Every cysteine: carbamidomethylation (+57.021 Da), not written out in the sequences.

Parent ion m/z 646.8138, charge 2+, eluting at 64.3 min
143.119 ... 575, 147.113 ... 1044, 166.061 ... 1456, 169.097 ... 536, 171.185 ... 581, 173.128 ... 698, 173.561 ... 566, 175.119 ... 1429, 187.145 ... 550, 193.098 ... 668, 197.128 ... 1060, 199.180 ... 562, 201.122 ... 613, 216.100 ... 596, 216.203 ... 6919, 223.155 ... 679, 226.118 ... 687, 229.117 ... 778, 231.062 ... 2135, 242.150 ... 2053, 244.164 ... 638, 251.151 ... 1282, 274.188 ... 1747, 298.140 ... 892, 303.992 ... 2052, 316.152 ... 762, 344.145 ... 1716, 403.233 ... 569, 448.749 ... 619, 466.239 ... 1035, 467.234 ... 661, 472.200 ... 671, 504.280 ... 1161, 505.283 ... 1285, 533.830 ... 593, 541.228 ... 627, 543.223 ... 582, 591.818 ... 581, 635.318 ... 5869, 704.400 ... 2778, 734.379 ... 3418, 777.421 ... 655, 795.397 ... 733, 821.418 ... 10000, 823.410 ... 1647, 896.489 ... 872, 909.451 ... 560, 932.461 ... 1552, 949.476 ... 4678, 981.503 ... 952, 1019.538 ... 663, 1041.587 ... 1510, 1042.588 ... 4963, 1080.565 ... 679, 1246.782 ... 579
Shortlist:
#1 DDIQSVMTEVR (confidence 0.99)
Formula: C52H89N15O21S; Calculated monoisotopic mass: 1291.6078 Da; Precursor error: +4.0 ppm; Share of listed intensity explained: 49%; Bonds covered: 9 of 10; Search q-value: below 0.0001
Explained peaks:
821.418: y7
635.318: y5
949.476: y8
734.379: y6
231.062: b2
242.150: IQ internal
274.188: y2
344.145: b3
932.461: y8-NH3
175.119: y1
504.280: y4
466.239: y8-H2O++
229.117: DI internal
316.152: a3
472.200: b4
541.228: b5-H2O
201.122: DI-CO internal
216.100: QS internal
403.233: y3

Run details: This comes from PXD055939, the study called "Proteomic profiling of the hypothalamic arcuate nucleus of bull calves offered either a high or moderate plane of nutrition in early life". Taxonomy: Bos taurus. Experimental condition: material: hypothalamic arcuate nucleus. Enzyme used for proteolysis: trypsin. MS2 spectra: HCD, acquired on Q Exactive HF.